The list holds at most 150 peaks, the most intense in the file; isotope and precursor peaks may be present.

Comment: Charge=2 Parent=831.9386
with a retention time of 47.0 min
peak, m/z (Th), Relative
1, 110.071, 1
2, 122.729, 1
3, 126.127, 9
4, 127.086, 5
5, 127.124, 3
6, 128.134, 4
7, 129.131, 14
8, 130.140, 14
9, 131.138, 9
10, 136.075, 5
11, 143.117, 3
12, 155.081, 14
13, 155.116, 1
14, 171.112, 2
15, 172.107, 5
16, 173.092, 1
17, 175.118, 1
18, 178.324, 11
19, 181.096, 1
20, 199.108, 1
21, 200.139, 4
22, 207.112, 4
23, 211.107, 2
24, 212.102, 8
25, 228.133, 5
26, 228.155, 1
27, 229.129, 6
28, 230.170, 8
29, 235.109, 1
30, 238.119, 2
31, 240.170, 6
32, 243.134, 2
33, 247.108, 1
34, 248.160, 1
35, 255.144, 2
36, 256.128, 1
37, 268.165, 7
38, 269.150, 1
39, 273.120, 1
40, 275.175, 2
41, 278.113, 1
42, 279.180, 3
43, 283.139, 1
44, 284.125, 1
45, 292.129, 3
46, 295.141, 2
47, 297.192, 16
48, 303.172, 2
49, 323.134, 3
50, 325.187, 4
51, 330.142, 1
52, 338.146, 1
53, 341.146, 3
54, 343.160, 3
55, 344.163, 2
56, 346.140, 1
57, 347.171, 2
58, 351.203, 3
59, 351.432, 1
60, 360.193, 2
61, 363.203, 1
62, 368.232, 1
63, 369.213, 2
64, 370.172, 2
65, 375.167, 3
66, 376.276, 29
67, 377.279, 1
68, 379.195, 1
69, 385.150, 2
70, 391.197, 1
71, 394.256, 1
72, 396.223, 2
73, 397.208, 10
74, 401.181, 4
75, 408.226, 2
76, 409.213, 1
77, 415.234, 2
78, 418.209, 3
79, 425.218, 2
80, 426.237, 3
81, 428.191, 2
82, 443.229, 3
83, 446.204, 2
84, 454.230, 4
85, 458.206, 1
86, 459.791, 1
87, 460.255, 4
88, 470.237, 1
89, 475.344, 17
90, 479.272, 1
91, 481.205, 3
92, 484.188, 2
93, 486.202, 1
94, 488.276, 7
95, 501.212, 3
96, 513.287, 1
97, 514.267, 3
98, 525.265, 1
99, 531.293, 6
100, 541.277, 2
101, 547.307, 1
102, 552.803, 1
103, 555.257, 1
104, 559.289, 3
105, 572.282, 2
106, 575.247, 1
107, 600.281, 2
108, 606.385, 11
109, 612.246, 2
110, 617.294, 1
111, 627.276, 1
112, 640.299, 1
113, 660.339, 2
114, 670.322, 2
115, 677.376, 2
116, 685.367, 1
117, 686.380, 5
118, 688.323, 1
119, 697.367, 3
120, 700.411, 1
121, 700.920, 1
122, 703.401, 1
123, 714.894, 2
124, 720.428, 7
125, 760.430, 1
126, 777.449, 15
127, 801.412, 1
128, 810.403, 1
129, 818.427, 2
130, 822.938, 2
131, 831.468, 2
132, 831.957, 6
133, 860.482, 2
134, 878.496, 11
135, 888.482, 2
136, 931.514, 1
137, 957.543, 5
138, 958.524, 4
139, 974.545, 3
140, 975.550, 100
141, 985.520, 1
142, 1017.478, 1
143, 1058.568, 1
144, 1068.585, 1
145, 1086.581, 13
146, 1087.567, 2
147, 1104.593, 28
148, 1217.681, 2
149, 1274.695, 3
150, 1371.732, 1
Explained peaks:
  126.127 tag reporter
  127.086 int. GP-CO
  127.124 tag reporter
  128.134 tag reporter
  129.131 tag reporter
  130.140 tag reporter
  131.138 tag reporter
  136.075 imm. Y
  143.117 int. GI-CO
  155.081 int. GP
  171.112 int. GI
  181.096 int. PT-H2O
  199.108 int. PT
  207.112 a2+
  212.102 int. GPG
  230.170 whole tag
  235.109 b2+
  238.119 int. PTG-H2O
  243.134 int. IE
  256.128 int. PTG
  268.165 int. PGI
  273.120 int. TGN
  292.129 b3+
  325.187 int. GPGI
  370.172 int. PTGN
  375.167 int. YGPG
  376.276 y1+
  377.279 y1+ 13C
  397.208 int. PGIE
  418.209 a5+
  428.191 b5-H2O+
  446.204 b5+
  475.344 y2+
  479.272 y7-H2O++
  488.276 y7++
  501.212 int. PTGNM
  531.293 a6+
  541.277 b6-H2O+
  552.803 y8++
  559.289 b6+
  600.281 int. PTGNMV
  606.385 y3+
  660.339 a7+
  670.322 b7-H2O+
  677.376 y11-H2O++
  686.380 y11++
  688.323 b7+
  703.401 y4-NH3+
  714.894 y12++
  720.428 y4+
  760.430 y5-NH3+
  777.449 y5+
  822.938 precursor-H2O++
  860.482 y6-H2O+
  878.496 y6+
  957.543 y7-H2O+
  958.524 y7-NH3+
  975.550 y7+
  1086.581 y8-H2O+
  1087.567 y8-NH3+
  1104.593 y8+
  1217.681 y9+
  1274.695 y10+
Match: AYGPGIEPTGNMVK[TMT6plex]
Probability correct: 0.99
Alternative assignments: none in contention
Molecular formula: C71[13C]4H120N17[15N]O22S
Calculated mass: 1661.8650 Da
Intensity explained: 69%
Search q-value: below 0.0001
Source protein: Filamin-A (FLNA, P21333)
Residues: 286-299
Protein's organism: Homo sapiens
Observed mass: 1661.863 Da
Residues whose order the peaks leave open: A1-Y2

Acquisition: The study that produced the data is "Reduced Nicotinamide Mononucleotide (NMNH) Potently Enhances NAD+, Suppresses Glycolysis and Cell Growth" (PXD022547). Derived from Homo sapiens. Experimental condition: material: cultured cells. The protease here was trypsin. Instrument: Orbitrap Fusion Lumos; fragmentation: HCD.